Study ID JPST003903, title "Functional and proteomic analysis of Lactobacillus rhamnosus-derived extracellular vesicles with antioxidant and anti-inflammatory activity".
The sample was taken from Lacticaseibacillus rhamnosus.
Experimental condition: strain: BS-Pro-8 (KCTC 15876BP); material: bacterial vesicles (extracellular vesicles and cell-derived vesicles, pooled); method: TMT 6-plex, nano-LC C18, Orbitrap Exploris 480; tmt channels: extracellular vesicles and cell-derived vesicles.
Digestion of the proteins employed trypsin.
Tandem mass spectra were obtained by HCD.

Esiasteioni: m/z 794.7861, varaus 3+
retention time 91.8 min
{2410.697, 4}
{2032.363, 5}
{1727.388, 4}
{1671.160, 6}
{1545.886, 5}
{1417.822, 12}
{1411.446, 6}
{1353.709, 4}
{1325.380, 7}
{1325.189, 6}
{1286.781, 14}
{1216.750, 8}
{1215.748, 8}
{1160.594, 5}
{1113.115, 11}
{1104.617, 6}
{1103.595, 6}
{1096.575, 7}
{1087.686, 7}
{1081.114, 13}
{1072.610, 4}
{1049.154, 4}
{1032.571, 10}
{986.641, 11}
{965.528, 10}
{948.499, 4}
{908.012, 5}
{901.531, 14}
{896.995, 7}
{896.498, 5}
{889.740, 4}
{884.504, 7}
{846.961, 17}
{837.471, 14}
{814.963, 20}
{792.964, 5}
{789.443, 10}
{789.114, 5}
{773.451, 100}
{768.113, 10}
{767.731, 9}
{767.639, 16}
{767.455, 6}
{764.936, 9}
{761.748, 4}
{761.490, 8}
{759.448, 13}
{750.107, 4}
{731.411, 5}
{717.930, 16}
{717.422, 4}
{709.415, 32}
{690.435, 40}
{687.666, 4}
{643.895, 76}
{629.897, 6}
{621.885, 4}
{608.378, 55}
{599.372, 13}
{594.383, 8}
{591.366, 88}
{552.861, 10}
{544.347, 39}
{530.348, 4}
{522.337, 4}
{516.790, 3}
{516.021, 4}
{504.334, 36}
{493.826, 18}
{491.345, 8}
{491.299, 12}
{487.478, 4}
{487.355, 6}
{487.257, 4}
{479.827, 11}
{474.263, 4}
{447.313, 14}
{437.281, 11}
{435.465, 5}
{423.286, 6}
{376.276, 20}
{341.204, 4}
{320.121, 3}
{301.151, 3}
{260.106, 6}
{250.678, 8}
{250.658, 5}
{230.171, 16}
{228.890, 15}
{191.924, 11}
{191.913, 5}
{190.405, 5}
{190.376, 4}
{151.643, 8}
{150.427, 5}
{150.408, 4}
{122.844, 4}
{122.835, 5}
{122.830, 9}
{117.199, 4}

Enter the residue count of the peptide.
A total of 16 residues.

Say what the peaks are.
y1 +K(+229.16) 376.276, y2 +A 447.313, y3 +G 504.334, y4 +S 591.366, y5 +V 690.435, y6 +M(+15.99) 837.471, y7 +Q 965.528, y8 +M 1096.575, b4^2 437.281, b5 +I 986.641, b5^2 493.826, b6 +T 1087.686, b6^2 544.347, b7 +Q 1215.748, b7^2 608.378, b8 +A 1286.781, b8^2 643.895, b9 +M 1417.822, b9^2 709.415, b10 +Q 1545.886, b10^2 773.451, b11^2 +M(+15.99) 846.961, b12^2 +V 896.498, y7-CH4SO 901.531, y7-NH3 948.499, y7-H2O^2 474.263, y8-CH4SO 1032.571, b7-H2O^2 599.372, b10-NH3^2 764.936, precursor-NH3^3 789.114, internal MQ 260.106, internal TQA 301.151, tag ion 230.171, precursor-NH3^3 iso1 789.443, b12^2 iso1 896.995, b7 iso1 1216.750

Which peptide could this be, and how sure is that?
(+229.16)-K(+229.16)TGQITQAMQM(+15.99)VSGAK(+229.16) (99%)